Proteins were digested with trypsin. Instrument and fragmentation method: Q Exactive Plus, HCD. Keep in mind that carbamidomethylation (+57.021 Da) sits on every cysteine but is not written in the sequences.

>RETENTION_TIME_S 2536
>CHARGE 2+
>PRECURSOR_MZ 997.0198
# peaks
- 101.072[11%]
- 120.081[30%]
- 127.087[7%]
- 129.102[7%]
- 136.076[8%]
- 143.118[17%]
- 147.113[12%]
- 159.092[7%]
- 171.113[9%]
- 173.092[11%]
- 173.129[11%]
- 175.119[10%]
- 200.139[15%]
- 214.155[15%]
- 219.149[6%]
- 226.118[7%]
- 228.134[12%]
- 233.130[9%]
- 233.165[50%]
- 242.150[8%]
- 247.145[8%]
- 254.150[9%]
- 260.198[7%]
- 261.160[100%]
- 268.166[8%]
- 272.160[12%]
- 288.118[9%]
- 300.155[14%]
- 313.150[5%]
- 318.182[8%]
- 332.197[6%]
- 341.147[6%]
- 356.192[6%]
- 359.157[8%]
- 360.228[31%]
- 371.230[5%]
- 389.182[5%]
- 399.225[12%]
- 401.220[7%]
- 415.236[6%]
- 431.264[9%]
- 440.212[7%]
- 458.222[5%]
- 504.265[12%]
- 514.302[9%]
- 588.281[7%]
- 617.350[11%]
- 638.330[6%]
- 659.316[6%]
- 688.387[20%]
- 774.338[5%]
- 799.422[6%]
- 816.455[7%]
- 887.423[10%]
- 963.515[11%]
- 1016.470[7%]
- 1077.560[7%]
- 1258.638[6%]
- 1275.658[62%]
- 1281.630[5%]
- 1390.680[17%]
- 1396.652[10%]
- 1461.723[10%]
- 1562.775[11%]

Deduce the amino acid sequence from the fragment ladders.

The neutral mass calculated from the precursor m/z 997.0198 and charge 2+ is 1992.025 Da.

Reading from the C-terminal end, the y series starts at water plus a proton (19.018):
y1 147.113: +128.095 = K
y2 260.198: +113.085 = L/I
y4 504.265: +244.067 = a gap that may be D + E (this step gives no order)
y5 617.350: +113.085 = L/I
y6 688.387: +71.037 = A
y7 816.455: +128.068 = Q
y8 963.515: +147.060 = F
y9 1077.560: +114.045 = N
y11 1275.658: +198.098 = a gap that may be P + T (this step gives no order)
y12 1390.680: +115.022 = D
y13 1461.723: +71.043 = A
y14 1562.775: +101.052 = T
Gap between the last y ion and the whole peptide (MH+): 430.26 = residues left unassigned

The b series goes from the N-terminus, and its starting value is a proton (1.007):
b2 261.160: +260.153 = a gap that may be F + L/I (this step gives no order)
b3 360.228: +99.068 = V
b4 431.264: +71.036 = A

Putting the steps together: [gap 260.153]VATAD[gap 198.098]NFQAL[gap 244.067]LK. This is not a full sequence. Leu and Ile weigh the same, so both are written L.

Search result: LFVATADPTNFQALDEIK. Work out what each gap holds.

260.153: LF, 260.152 by calculation
198.098: PT, 198.100 by calculation
244.067: DE, 244.070 by calculation
Total: 1992.020 Da calculated, 1992.025 Da from the precursor.

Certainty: high
Peak assignments:
y1	147.113
y2	260.198
y4	504.265
y5	617.350
y6	688.387
y7	816.455
y8	963.515
y9	1077.560
y11	1275.658
y11 2+	638.330
y12	1390.680
y13	1461.723
y14	1562.775
b2	261.160
b3	360.228
b4	431.264
y1-H2O	129.102
y3-H2O	371.230
y7-NH3	799.422
y11-NH3	1258.638
b5-H2O	514.302
a2	233.165
internal VA-CO	143.118
internal VA	171.113
internal AT	173.092
internal FV-CO	219.149
internal FV	247.145
internal VAT-H2O	254.150
internal VAT	272.160
internal TAD	288.118
internal ALD	300.155
internal PTN	313.150
internal FVA	318.182
internal ATAD	359.157
internal PTNFQ	588.281
internal PTNFQA	659.316
immonium Q	101.072
immonium F	120.081